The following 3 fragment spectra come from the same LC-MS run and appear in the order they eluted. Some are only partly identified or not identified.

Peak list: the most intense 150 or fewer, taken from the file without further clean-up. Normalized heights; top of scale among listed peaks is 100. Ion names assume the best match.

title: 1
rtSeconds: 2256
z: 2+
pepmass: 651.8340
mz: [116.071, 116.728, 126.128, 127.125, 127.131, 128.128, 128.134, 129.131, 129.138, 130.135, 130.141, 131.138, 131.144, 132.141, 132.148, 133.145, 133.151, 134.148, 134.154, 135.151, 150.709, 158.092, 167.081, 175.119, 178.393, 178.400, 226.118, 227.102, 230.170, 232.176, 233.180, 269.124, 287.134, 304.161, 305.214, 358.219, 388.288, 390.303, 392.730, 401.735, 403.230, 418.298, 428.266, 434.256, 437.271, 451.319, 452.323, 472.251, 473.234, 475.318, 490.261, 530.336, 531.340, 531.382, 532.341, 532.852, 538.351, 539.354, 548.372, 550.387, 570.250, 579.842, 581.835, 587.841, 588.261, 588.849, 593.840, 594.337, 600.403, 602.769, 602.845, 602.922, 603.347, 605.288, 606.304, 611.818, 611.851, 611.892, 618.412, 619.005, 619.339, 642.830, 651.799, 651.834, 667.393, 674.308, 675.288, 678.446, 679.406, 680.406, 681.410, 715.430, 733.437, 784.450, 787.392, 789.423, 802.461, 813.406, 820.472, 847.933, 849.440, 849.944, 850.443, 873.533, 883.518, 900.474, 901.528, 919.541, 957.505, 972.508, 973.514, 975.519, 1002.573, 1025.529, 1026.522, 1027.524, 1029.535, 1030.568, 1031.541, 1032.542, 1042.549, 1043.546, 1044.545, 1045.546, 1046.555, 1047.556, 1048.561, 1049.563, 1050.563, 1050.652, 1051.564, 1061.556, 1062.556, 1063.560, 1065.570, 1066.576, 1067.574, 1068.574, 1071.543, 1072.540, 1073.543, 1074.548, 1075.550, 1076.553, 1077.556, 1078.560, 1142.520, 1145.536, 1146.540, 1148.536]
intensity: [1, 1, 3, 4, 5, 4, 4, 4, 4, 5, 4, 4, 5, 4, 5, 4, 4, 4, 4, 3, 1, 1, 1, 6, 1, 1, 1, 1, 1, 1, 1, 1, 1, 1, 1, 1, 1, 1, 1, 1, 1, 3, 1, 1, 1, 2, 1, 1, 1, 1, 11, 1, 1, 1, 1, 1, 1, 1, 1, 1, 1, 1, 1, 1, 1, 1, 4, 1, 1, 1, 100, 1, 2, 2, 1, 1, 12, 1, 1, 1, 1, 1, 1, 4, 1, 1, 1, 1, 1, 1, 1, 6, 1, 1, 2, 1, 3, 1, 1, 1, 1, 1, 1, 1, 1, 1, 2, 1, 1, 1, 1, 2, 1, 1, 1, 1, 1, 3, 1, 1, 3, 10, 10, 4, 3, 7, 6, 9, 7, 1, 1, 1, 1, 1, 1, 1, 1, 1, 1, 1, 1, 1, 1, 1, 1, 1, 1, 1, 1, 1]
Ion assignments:
| m/z | ion |
|---|---|
| 175.119 | y1 +R |
| 304.161 | y2 +E |
| 403.230 | y3 +V |
| 490.261 | y4 +S |
| 605.288 | y5 +D |
| 418.298 | b1 +[TMTpro]-L |
| 531.382 | b2 +I |
| 813.406 | b4 +S[Phospho]D |
| 158.092 | y1-NH3 |
| 287.134 | y2-NH3 |
| 472.251 | y4-H2O |
| 473.234 | y4-NH3 |
| 588.261 | y5-NH3 |
| 674.308 | y6-H3PO4 |
| 787.392 | y7-H3PO4 |
| 600.403 | b3-H3PO4 |
| 715.430 | b4-H3PO4 |
| 802.461 | b5-H3PO4 |
| 901.528 | b6-H3PO4 |
| 1030.568 | b7-H3PO4 |
| 390.303 | a1 |
| 602.845 | p-H3PO4++ |
| 642.830 | p-H2O++ |
| 651.834 | p++ |
| 305.214 | intact tag |
| 126.128 | tag reporter |
| 127.125 | tag reporter |
| 127.131 | tag reporter |
| 128.128 | tag reporter |
| 128.134 | tag reporter |
| 129.131 | tag reporter |
| 129.138 | tag reporter |
| 130.135 | tag reporter |
| 130.141 | tag reporter |
| 131.138 | tag reporter |
| 131.144 | tag reporter |
| 132.141 | tag reporter |
| 132.148 | tag reporter |
| 133.145 | tag reporter |
| 133.151 | tag reporter |
| 134.148 | tag reporter |
| 134.154 | tag reporter |
| 135.151 | tag reporter |
| 603.347 | p-H3PO4++ M+1 |
Proposed peptide: [TMTpro]-LIS[Phospho]DSVER
Estimated probability: 0.99
Competing matches: nothing close

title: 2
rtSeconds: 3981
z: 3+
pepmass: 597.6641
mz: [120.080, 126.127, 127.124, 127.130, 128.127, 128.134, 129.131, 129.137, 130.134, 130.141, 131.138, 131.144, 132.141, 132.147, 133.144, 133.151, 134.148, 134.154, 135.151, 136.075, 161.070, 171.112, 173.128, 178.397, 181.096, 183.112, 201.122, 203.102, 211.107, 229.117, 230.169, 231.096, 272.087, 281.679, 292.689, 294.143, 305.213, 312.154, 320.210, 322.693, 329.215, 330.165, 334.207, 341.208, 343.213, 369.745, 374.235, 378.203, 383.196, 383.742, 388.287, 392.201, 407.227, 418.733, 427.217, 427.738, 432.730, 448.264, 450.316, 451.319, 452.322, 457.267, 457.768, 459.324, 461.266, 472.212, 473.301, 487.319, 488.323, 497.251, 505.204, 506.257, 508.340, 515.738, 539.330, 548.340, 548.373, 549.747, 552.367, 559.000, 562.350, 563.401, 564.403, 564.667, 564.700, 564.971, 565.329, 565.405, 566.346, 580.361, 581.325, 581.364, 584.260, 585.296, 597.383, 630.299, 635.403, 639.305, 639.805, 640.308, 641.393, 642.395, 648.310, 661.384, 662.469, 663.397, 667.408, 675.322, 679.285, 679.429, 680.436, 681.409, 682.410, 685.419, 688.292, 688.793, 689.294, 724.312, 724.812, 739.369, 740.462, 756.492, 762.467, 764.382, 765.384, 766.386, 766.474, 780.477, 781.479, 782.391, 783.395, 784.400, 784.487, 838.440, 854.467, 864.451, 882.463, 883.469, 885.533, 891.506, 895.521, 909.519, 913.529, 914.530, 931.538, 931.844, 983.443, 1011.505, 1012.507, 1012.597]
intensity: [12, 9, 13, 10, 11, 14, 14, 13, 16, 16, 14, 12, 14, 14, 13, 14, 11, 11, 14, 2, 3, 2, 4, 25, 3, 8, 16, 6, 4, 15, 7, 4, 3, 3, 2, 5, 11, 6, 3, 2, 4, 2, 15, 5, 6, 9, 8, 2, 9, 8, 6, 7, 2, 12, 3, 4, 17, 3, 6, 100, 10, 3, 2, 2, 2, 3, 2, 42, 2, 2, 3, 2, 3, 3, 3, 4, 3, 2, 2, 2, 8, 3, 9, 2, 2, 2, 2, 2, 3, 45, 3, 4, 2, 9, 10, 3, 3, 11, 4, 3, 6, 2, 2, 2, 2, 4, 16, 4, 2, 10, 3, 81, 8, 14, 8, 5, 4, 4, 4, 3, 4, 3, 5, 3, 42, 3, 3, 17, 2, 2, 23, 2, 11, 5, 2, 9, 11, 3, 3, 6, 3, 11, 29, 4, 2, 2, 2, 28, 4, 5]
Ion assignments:
| m/z | ion |
|---|---|
| 451.319 | y1 +K[TMTpro] |
| 580.361 | y2 +E |
| 681.409 | y3 +T |
| 341.208 | y3++ |
| 780.477 | y4 +V |
| 909.519 | y5 +E |
| 472.212 | b1 +[TMTpro]-S[Phospho] |
| 585.296 | b2 +L |
| 783.395 | b4 +PT |
| 882.463 | b5 +V |
| 1011.505 | b6 +E |
| 562.350 | y2-H2O |
| 281.679 | y2-H2O++ |
| 663.397 | y3-H2O |
| 762.467 | y4-H2O |
| 891.506 | y5-H2O |
| 487.319 | b2-H3PO4 |
| 685.419 | b4-H3PO4 |
| 765.384 | b4-H2O |
| 784.487 | b5-H3PO4 |
| 864.451 | b5-H2O |
| 913.529 | b6-H3PO4 |
| 1012.597 | b7-H3PO4 |
| 854.467 | a5 |
| 173.128 | internal TV-CO |
| 183.112 | internal TV-H2O |
| 201.122 | internal TV |
| 203.102 | internal TE-CO |
| 211.107 | internal VE-H2O |
| 229.117 | internal VE |
| 231.096 | internal TE |
| 312.154 | internal TVE-H2O |
| 330.165 | internal TVE |
| 427.217 | internal PTVE |
| 305.213 | intact tag |
| 126.127 | tag reporter |
| 127.124 | tag reporter |
| 127.130 | tag reporter |
| 128.127 | tag reporter |
| 128.134 | tag reporter |
| 129.131 | tag reporter |
| 129.137 | tag reporter |
| 130.134 | tag reporter |
| 130.141 | tag reporter |
| 131.138 | tag reporter |
| 131.144 | tag reporter |
| 132.141 | tag reporter |
| 132.147 | tag reporter |
| 133.144 | tag reporter |
| 133.151 | tag reporter |
| 134.148 | tag reporter |
| 134.154 | tag reporter |
| 135.151 | tag reporter |
| 452.322 | y1 M+1 |
| 488.323 | b2-H3PO4 M+1 |
| 581.364 | y2 M+1 |
| 682.410 | y3 M+1 |
| 766.386 | b4-H2O M+1 |
| 781.479 | y4 M+1 |
| 784.400 | b4 M+1 |
| 883.469 | b5 M+1 |
| 914.530 | b6-H3PO4 M+1 |
| 1012.507 | b6 M+1 |
Proposed peptide: [TMTpro]-S[Phospho]LPTVEVTEK[TMTpro]
Estimated probability: 0.99
Competing matches: nothing close

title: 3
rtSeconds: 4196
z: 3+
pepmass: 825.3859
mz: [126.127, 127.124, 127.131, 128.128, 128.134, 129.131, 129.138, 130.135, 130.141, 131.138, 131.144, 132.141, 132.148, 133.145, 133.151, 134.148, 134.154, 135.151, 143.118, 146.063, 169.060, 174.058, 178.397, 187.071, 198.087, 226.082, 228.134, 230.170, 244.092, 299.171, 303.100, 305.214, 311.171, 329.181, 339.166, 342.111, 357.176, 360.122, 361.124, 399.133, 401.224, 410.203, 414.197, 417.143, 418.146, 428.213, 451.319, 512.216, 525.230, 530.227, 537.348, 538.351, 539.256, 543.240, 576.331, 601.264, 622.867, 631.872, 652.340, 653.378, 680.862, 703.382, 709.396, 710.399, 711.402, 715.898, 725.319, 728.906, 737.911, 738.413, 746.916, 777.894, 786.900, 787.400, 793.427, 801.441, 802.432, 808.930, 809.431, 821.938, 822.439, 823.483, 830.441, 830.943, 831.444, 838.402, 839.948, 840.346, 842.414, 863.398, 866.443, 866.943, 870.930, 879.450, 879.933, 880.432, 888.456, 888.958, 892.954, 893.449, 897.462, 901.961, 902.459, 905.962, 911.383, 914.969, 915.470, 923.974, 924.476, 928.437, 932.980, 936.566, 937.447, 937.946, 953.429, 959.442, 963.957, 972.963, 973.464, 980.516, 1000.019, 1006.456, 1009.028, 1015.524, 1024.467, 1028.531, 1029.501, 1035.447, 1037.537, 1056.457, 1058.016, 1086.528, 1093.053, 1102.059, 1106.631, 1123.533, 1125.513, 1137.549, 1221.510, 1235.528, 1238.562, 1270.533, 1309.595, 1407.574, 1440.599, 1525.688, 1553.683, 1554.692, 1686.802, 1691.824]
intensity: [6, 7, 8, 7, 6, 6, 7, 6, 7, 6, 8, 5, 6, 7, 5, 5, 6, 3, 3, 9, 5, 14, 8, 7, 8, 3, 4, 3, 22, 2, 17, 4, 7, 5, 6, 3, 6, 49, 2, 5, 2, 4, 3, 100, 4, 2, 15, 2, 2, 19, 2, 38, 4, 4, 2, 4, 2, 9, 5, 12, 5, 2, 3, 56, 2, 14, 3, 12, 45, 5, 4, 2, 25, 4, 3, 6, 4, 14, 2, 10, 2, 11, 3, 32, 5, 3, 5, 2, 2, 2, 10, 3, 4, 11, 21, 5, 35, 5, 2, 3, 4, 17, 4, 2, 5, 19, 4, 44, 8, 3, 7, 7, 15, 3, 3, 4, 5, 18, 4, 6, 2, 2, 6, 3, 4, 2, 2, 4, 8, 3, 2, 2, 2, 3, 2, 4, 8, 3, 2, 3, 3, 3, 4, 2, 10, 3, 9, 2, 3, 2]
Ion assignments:
| m/z | ion |
|---|---|
| 451.319 | y1 +K[TMTpro] |
| 538.351 | y2 +S |
| 653.378 | y3 +D |
| 710.399 | y4 +G |
| 823.483 | y5 +L |
| 936.566 | y6 +L |
| 680.862 | y9++ +RTS[Phospho] |
| 786.900 | y11++ +PD |
| 879.933 | y13++ +GE |
| 937.447 | y14++ +D |
| 972.963 | y15++ +A |
| 1029.501 | y16++ +L |
| 1058.016 | y17++ +G |
| 1086.528 | y18++ +G |
| 174.058 | b1 +[Acetyl]-M |
| 303.100 | b2 +E |
| 360.122 | b3 +G |
| 417.143 | b4 +G |
| 530.227 | b5 +L |
| 601.264 | b6 +A |
| 1270.533 | b12 |
| 911.383 | b17++ |
| 1106.631 | y8-H3PO4 |
| 631.872 | y9-H3PO4++ |
| 737.911 | y11-H3PO4++ |
| 777.894 | y11-H2O++ |
| 802.432 | y12-H3PO4++ |
| 842.414 | y12-H2O++ |
| 830.943 | y13-H3PO4++ |
| 870.930 | y13-H2O++ |
| 888.456 | y14-H3PO4++ |
| 928.437 | y14-H2O++ |
| 923.974 | y15-H3PO4++ |
| 963.957 | y15-H2O++ |
| 980.516 | y16-H3PO4++ |
| 1009.028 | y17-H3PO4++ |
| 1037.537 | y18-H3PO4++ |
| 1102.059 | y19-H3PO4++ |
| 342.111 | b3-H2O |
| 399.133 | b4-H2O |
| 512.216 | b5-H2O |
| 1440.599 | b14-H3PO4 |
| 1553.683 | b15-H3PO4 |
| 146.063 | a1 |
| 169.060 | internal EG-H2O |
| 187.071 | internal EG |
| 226.082 | internal EGG-H2O |
| 228.134 | internal GGL |
| 244.092 | internal EGG |
| 299.171 | internal GGLA |
| 357.176 | internal EGGL |
| 305.214 | intact tag |
| 126.127 | tag reporter |
| 127.124 | tag reporter |
| 127.131 | tag reporter |
| 128.128 | tag reporter |
| 128.134 | tag reporter |
| 129.131 | tag reporter |
| 129.138 | tag reporter |
| 130.135 | tag reporter |
| 130.141 | tag reporter |
| 131.138 | tag reporter |
| 131.144 | tag reporter |
| 132.141 | tag reporter |
| 132.148 | tag reporter |
| 133.145 | tag reporter |
| 133.151 | tag reporter |
| 134.148 | tag reporter |
| 134.154 | tag reporter |
| 135.151 | tag reporter |
| 361.124 | b3 M+1 |
| 418.146 | b4 M+1 |
| 711.402 | y4 M+1 |
| 738.413 | y11-H3PO4++ M+1 |
| 787.400 | y11++ M+1 |
| 831.444 | y13-H3PO4++ M+1 |
| 880.432 | y13++ M+1 |
| 888.958 | y14-H3PO4++ M+1 |
| 924.476 | y15-H3PO4++ M+1 |
| 937.946 | y14++ M+1 |
| 973.464 | y15++ M+1 |
| 1554.692 | b15-H3PO4 M+1 |
Proposed peptide: [Acetyl]-MEGGLADGEPDRTS[Phospho]LLGDSK[TMTpro]
Estimated probability: 0.55
Competing matches: [Acetyl]-MEGGLADGEPDRT[Phospho]SLLGDSK[TMTpro] (0.45)
The peaks do not settle the modification site.

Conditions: This one is from Homo sapiens. Conditions of this sample: extract: phosphopeptide enrichment (Fe-NTA). Digestion of the proteins employed trypsin. MS instrument: Orbitrap Fusion Lumos | fragmentation: HCD.